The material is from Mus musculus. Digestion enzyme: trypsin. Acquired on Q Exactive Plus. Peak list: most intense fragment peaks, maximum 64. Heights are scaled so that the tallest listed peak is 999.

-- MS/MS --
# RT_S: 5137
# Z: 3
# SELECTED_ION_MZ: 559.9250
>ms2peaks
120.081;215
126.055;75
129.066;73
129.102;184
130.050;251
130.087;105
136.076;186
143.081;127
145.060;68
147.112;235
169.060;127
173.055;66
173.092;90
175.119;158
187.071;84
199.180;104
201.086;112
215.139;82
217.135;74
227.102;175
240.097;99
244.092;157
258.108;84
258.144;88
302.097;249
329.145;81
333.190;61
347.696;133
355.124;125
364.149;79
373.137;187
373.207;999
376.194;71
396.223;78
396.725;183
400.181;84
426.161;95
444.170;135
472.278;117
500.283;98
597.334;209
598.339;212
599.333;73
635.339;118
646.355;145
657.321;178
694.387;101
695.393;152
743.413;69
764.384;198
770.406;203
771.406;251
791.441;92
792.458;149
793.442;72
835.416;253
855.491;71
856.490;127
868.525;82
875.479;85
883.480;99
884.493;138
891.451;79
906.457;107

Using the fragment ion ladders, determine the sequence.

The precursor ion at m/z 559.9250 carries charge 3+, so its neutral mass is 1676.753 Da.

Stepping through the y ions from the C-terminus, beginning from water plus a proton (19.018):
y1 147.112: +128.094 = K
y3 373.207: +226.095 = a gap that may be E + P (this step gives no order)
y4 472.278: +99.071 = V
y5 635.339: +163.061 = Y
y6 764.384: +129.045 = E
y7 835.416: +71.032 = A
y8 906.457: +71.041 = A
Step from the last y ion to MH+: 771.30 = an unresolved gap

b ions in order from the N-terminus, measured from a proton (1.007):
b1 130.050: +129.043 = a mass that would fit E
b2 187.071: +57.021 = G
b3 302.097: +115.026 = D
b4 373.137: +71.040 = A
b5 444.170: +71.033 = A

Between the cleavages of b 444.170 and y 906.457, by the precursor mass: 328.14 = an unresolved gap

These singly charged ions give only part of the sequence: <gap 129.043>GDAA<gap 328.14>AAEYV<gap 226.095>K.

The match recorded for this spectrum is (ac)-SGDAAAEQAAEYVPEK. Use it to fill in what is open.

The gap of 129.043 is (ac)-S, calculated 129.043.
The gap of 328.14 is AEQ, calculated 328.138.
The gap of 226.095 is PE, calculated 226.095.
The peptide's calculated mass is 1676.753 Da.

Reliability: 99%
Assignments: y1 at 147.112, y3 at 373.207, y4 at 472.278, y5 at 635.339, y6 at 764.384, y7 at 835.416, y8 at 906.457, b1 at 130.050, b2 at 187.071, b3 at 302.097, b4 at 373.137, b5 at 444.170, y1-H2O at 129.102, y1-NH3 at 130.087, y2-H2O at 258.144, b2-H2O at 169.060, b4-H2O at 355.124, b5-H2O at 426.161, int(AA) at 143.081, int(GD-CO) at 145.060, int(GD) at 173.055, int(AE-CO) at 173.092, int(AE) at 201.086, int(PE) at 227.102, int(EQ-H2O) at 240.097, int(GDA) at 244.092, int(EQ) at 258.108, int(AEQ) at 329.145, int(AEY) at 364.149, int(AAEQ) at 400.181, immonium Y at 136.076